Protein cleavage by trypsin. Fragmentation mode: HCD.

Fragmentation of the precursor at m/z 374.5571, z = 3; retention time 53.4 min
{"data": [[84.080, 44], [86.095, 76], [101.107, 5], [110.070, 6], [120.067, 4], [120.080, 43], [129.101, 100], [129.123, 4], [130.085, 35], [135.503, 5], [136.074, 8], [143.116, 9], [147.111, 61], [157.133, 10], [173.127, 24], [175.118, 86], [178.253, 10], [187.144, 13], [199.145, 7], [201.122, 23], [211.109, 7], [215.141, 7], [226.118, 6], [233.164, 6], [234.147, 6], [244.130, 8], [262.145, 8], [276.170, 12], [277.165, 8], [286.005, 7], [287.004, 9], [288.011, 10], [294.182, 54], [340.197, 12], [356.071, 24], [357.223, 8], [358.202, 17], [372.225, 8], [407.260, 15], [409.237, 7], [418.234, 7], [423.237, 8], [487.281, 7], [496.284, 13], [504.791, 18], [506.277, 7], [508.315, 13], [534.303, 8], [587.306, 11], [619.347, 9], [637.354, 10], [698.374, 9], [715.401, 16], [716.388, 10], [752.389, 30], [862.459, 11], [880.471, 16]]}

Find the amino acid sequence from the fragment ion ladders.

The precursor at m/z 374.5571 with charge 3+ has a neutral mass of 1120.649 Da.

Starting from water plus a proton (19.018), the y series reads from the C-terminus:
y1 147.111: +128.093 = K
y2 294.182: +147.071 = F
y3 407.260: +113.078 = L/I
y4 508.315: +101.055 = T
y5 637.354: +129.039 = E
y6 752.389: +115.035 = D
y7 880.471: +128.082 = K
MH+ - last y ion: 241.19 = perhaps K + L/I (order unknown)

Result: {241.19}KDETLFK, incomplete where a mass is shown. I and L are not distinguished.

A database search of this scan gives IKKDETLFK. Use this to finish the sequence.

- IK: calculated 241.179, observed 241.19
The whole peptide comes to 1120.649 Da, against 1120.649 measured.

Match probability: 0.99
Annotated peaks: {"Imm-K-NH3": 84.080, "Imm-L/I": 86.095, "Imm-K": 101.107, "Imm-F": 120.080, "y1-H2O": 129.101, "y1-NH3": 130.085, "y1": 147.111, "internal TL-CO": 187.144, "internal TL": 215.141, "internal KD": 244.130, "y2-H2O": 276.170, "y2": 294.182, "b6++": 358.202, "internal KKD": 372.225, "y3": 407.260, "y8-NH3++": 496.284, "y8++": 504.791, "y4": 508.315, "y5-H2O": 619.347, "y5": 637.354, "b6-NH3": 698.374, "b6": 715.401, "y6": 752.389, "y7-H2O": 862.459, "y7": 880.471}